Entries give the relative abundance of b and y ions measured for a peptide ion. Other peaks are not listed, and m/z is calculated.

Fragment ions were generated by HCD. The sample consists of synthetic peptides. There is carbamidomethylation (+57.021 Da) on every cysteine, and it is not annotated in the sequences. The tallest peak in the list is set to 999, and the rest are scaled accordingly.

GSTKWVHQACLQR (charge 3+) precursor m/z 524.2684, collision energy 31
  145.06   91 (b2)
  175.12   303 (y1)
  246.11   30 (b3)
  288.65   61 (y4^2)
  303.18   151 (y2)
  374.20   30 (b4)
  388.20   91 (y6^2)
  398.71   303 (b7^2)
  416.26   182 (y3)
  456.73   636 (y7^2)
  462.74   363 (b8^2)
  498.26   121 (b9^2)
  506.26   212 (y8^2)
  560.28   91 (b5)
  576.29   636 (y4)
  578.27   61 (b10^2)
  599.30   666 (y9^2)
  647.33   999 (y5)
  659.35   605 (b6)
  663.35   363 (y10^2)
  713.87   303 (y11^2)
  757.39   61 (y12^2)
  775.39   726 (y6)
  796.41   303 (b7)
  912.45   212 (y7)
  1011.52   61 (y8)

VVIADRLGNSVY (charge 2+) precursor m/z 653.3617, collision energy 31
  182.08   460 (y1)
  199.14   999 (b2)
  281.15   90 (y2)
  312.23   150 (b3)
  383.27   30 (b4)
  469.77   40 (b9^2)
  513.29   90 (b10^2)
  654.39   130 (b6)
  767.48   50 (b7)
  808.43   130 (y7)
  824.50   40 (b8)
  923.46   130 (y8)
  938.54   80 (b9)
  994.50   360 (y9)
  1025.57   270 (b10)
  1107.58   619 (y10)
  1124.64   110 (b11)
  1206.65   40 (y11)

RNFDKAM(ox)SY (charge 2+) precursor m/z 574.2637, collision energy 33
  182.08   235 (y1)
  269.11   353 (y2)
  271.15   39 (b2)
  366.69   235 (b6^2)
  416.15   98 (y3)
  418.22   78 (b3)
  440.21   255 (b7^2)
  483.73   176 (b8^2)
  487.19   20 (y4)
  533.25   999 (b4)
  615.28   78 (y5)
  661.34   490 (b5)
  732.38   470 (b6)
  879.41   78 (b7)

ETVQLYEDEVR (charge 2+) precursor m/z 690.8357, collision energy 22
  175.12   90 (y1)
  231.10   130 (b2)
  274.19   80 (y2)
  330.17   80 (b3)
  403.23   60 (y3)
  405.69   20 (y6^2)
  458.22   170 (b4)
  518.26   200 (y4)
  526.26   200 (y8^2)
  571.31   190 (b5)
  575.79   240 (y9^2)
  626.31   20 (y10^2)
  647.30   470 (y5)
  734.37   50 (b6)
  810.36   999 (y6)
  863.41   10 (b7)
  923.45   519 (y7)
  1051.51   300 (y8)
  1150.57   70 (y9)

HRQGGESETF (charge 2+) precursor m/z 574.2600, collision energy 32
  166.09   440 (y1)
  267.13   519 (y2)
  294.17   150 (b2)
  333.16   210 (b6^2)
  376.68   400 (b7^2)
  422.23   30 (b3)
  441.20   999 (b8^2)
  479.25   40 (b4)
  483.21   170 (y4)
  491.72   649 (b9^2)
  536.27   60 (b5)
  665.31   370 (b6)
  752.34   150 (b7)
  881.39   759 (b8)
  982.43   110 (b9)
  1010.45   100 (y9)

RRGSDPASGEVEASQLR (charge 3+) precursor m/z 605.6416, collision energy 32
  175.12   30 (y1)
  286.65   999 (b5^2)
  370.69   10 (b7^2)
  503.29   20 (y4)
  507.24   40 (b10^2)
  556.78   20 (b11^2)
  572.29   40 (b5)
  574.33   50 (y5)
  621.30   30 (b12^2)
  622.32   30 (y12^2)
  703.37   50 (y6)
  764.36   10 (b15^2)
  802.44   30 (y7)
  988.51   20 (y9)
  1013.48   20 (b10)
  1075.54   20 (y10)
  1243.63   220 (y12)

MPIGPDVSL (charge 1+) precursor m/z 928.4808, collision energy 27
  219.13   10 (y2)
  229.10   70 (b2)
  318.20   30 (y3)
  342.18   140 (b3)
  399.21   150 (b4)
  496.26   20 (b5)
  530.28   490 (y5)
  587.30   919 (y6)
  611.29   320 (b6)
  700.39   160 (y7)
  710.35   999 (b7)
  797.44   509 (y8)

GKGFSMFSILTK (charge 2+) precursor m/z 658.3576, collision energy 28
  147.11   180 (y1)
  186.12   679 (b2)
  243.15   90 (b3)
  248.16   310 (y2)
  361.24   170 (y3)
  390.21   150 (b4)
  474.33   50 (y4)
  477.25   50 (b5)
  478.24   20 (b9^2)
  561.36   120 (y5)
  585.30   30 (b11^2)
  608.29   70 (b6)
  629.85   220 (y11^2)
  708.43   190 (y6)
  755.35   60 (b7)
  839.47   180 (y7)
  842.39   40 (b8)
  926.50   509 (y8)
  955.47   110 (b9)
  1068.55   140 (b10)
  1073.57   200 (y9)
  1130.59   999 (y10)
  1169.60   80 (b11)

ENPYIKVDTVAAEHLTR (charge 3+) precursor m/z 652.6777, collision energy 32
  175.12   210 (y1)
  244.09   470 (b2)
  263.66   280 (y4^2)
  276.17   200 (y2)
  328.18   80 (y5^2)
  341.15   60 (b3)
  363.70   220 (y6^2)
  389.25   290 (y3)
  399.22   380 (y7^2)
  448.75   90 (y8^2)
  499.27   80 (y9^2)
  504.21   100 (b4)
  526.31   619 (y4)
  556.79   120 (y10^2)
  606.32   170 (y11^2)
  617.29   50 (b5)
  655.35   390 (y5)
  670.37   480 (y12^2)
  726.39   619 (y6)
  726.91   250 (y13^2)
  784.39   20 (b14^2)
  797.43   999 (y7)
  808.44   90 (y14^2)
  844.46   20 (b7)
  856.97   360 (y15^2)
  896.49   160 (y8)
  997.54   150 (y9)
  1060.53   40 (b9)
  1112.57   280 (y10)
  1211.64   220 (y11)
  1339.73   80 (y12)
  1452.82   20 (y13)